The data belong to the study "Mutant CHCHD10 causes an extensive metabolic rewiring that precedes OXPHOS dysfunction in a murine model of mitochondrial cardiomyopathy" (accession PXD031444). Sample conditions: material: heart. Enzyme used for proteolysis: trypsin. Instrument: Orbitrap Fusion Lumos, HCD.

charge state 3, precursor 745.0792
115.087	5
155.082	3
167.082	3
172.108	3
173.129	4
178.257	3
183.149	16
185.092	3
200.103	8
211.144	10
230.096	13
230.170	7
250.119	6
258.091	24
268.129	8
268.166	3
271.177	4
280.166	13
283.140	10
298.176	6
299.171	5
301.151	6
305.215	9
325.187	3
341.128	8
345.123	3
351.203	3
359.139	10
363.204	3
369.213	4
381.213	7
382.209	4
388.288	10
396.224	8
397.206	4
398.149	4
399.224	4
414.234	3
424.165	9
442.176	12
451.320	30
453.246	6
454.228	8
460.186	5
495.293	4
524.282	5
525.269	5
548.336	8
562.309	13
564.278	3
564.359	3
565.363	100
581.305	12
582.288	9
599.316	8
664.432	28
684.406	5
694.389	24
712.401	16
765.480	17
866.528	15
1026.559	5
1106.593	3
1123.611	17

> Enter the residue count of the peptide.
It has 19 residues.

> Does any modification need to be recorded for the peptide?
Yep: carbamidomethylation on C14 and a TMTpro tag on K19.

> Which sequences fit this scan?
QATLGAGLPISTPC[+57.0215]TTVNK[+304.2071]
Estimated confidence: 99%
Alternative assignments: none found

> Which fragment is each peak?
451.320 y_1 +K[+304.2071] | 565.363 y_2 +N | 664.432 y_3 +V | 765.480 y_4 +T | 866.528 y_5 +T | 1026.559 y_6 +C[+57.0215] | 1123.611 y_7 +P | 562.309 y_7^2+ | 200.103 b_2 +QA | 301.151 b_3 +T | 414.234 b_4 +L | 599.316 b_7 +GAG | 712.401 b_8 +L | 548.336 y_2-17 | 1106.593 y_7-17 | 283.140 b_3-18 | 396.224 b_4-18 | 397.206 b_4-17 | 453.246 b_5-18 | 454.228 b_5-17 | 524.282 b_6-18 | 525.269 b_6-17 | 581.305 b_7-18 | 582.288 b_7-17 | 694.389 b_8-18 | 172.108 a_2 | 684.406 a_8 | 183.149 int(LP-28) | 211.144 int(LP) | 230.096 int(PC[+57.0215]-28) | 258.091 int(PC[+57.0215]) | 268.166 int(GLP) | 280.166 int(PIS-18) | 298.176 int(PIS) | 299.171 int(LGAG) | 341.128 int(TPC[+57.0215]-18) | 359.139 int(TPC[+57.0215]) | 399.224 int(PIST) | 460.186 int(TPC[+57.0215]T) | 305.215 whole tag

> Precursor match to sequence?
Calculated m/z 745.0776 implies an error of +2.2 ppm.